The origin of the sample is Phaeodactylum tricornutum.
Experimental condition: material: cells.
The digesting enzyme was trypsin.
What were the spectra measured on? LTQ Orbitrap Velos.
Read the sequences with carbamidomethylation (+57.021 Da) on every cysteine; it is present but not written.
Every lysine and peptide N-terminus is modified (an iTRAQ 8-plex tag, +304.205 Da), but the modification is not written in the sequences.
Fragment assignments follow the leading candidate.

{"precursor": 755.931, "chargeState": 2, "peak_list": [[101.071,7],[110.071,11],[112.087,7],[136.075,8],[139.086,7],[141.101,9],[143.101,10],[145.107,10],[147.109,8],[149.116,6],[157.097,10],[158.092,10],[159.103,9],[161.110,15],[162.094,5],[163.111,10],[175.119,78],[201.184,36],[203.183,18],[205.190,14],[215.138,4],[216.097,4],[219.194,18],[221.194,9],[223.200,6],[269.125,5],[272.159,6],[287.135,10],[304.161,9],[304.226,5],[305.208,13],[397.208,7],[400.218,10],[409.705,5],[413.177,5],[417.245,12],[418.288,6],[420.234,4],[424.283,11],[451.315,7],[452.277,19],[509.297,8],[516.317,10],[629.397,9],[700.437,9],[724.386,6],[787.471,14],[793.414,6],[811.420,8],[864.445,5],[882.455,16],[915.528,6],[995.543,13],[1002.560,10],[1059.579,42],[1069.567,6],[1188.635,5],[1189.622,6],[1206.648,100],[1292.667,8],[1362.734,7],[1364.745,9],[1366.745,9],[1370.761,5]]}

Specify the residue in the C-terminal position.
R, arginine.

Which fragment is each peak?
* 175.119 = y1
* 1059.579 = y10
* 452.277 = b1
* 882.455 = b6
* 787.471 = y7
* 995.543 = b7
* 417.245 = y3
* 424.283 = a1
* 516.317 = y4
* 400.218 = y3-NH3
* 1002.560 = y9
* 287.135 = y2-NH3
* 158.092 = y1-NH3
* 629.397 = y5
* 700.437 = y6
* 304.161 = y2
* 811.420 = b5
* 509.297 = b2
* 112.087 = imm. R-NH3
* 101.071 = imm. Q
* 915.528 = y8
* 724.386 = b4
* 272.159 = int. SAL
* 793.414 = b5-H2O
* 864.445 = b6-H2O
* 216.097 = int. SQ

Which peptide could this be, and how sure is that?
FGSQSALVLER
P(correct): 0.99

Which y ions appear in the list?
y1, y2, y3, y4, y5, y6, y7, y8, y9 and y10.

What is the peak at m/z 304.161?
m/z 304.161 represents y2, namely the last 2 residues (ER), charge 1+.